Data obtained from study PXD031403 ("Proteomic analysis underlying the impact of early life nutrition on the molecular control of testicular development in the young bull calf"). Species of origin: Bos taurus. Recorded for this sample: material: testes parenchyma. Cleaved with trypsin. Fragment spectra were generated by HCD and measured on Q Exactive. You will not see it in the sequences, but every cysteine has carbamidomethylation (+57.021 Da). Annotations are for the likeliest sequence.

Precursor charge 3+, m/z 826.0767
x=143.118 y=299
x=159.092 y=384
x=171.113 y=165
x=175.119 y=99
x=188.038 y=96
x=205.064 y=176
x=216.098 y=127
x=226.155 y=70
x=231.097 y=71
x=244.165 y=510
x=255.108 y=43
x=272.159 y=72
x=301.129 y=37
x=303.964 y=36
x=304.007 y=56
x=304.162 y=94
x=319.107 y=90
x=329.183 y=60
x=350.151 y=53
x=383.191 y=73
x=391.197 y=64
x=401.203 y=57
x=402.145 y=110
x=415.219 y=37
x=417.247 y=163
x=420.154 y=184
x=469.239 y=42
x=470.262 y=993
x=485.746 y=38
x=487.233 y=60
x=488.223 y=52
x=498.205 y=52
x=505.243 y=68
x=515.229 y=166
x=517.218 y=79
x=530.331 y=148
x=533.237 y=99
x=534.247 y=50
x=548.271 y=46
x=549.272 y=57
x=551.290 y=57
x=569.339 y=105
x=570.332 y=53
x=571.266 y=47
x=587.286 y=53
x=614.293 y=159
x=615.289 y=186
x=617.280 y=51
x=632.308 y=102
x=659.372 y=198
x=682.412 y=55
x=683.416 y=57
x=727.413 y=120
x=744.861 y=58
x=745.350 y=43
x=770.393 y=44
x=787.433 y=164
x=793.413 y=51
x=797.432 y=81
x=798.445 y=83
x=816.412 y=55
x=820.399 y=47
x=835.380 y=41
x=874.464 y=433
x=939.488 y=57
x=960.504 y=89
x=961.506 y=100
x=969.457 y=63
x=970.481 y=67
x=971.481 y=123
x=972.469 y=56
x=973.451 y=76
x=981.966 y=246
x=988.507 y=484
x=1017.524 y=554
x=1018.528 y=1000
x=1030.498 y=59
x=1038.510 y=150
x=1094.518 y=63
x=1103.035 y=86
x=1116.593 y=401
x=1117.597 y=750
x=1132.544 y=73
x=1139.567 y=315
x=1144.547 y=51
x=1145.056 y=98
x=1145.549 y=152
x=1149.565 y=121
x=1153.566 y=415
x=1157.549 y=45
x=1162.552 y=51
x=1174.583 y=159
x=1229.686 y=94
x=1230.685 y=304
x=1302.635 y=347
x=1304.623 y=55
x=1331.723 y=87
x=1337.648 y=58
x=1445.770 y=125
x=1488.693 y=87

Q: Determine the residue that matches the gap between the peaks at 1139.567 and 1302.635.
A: With a residue mass of 163.063, tyrosine (Y) matches the gap of 163.068.

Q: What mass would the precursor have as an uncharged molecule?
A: The calculation (m/z − 1.00728) × 3 returns 2475.208 Da.

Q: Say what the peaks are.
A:
175.119,y1+ +R
304.162,y2+ +E
417.247,y3+ +L
530.331,y4+ +I
659.372,y5+ +E
787.433,y6+ +Q
874.464,y7+ +S
988.507,y8+ +N
1174.583,y9+ +W
1337.648,y10+ +Y
981.966,y16++
1038.510,y17++ +L
1103.035,y18++ +E
1153.566,y19++ +T
171.113,b2+ +AV
272.159,b3+ +T
401.203,b4+ +E
727.413,b7+ +LGR
939.488,b9+ +PD
1139.567,b11+ +AE
1302.635,b12+ +Y
744.861,b13++ +W
1030.498,b18++
971.481,y8-NH3+
485.746,y8-H2O++
1157.549,y9-NH3+
973.451,y16-NH3++
1094.518,y18-NH3++
1144.547,y19-H2O++
1145.056,y19-NH3++
383.191,b4-H2O+
143.118,a2+
244.165,a3+
820.399,precursor-NH3+++
216.098,int. SQ
231.097,int. TE
301.129,int. WN
350.151,int. YW
159.092,W immonium
1145.549,y19-NH3++ 13C

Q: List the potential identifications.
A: AVTELGRPDAEYWNSQEILER
Probability correct: 0.99
Probable co-eluting peptide: GM[Oxidation]NTLVGYDLVPEPK, 2+, precursor 824.92. Ions: b2+ 205.064, b3+ 319.107, b4+ 420.154, y4+ 470.262, b5+ 533.237, b6+ 632.308, y6+ 682.412, y8+ 960.504, y9+ 1017.524, y10+ 1116.593, y11+ 1229.686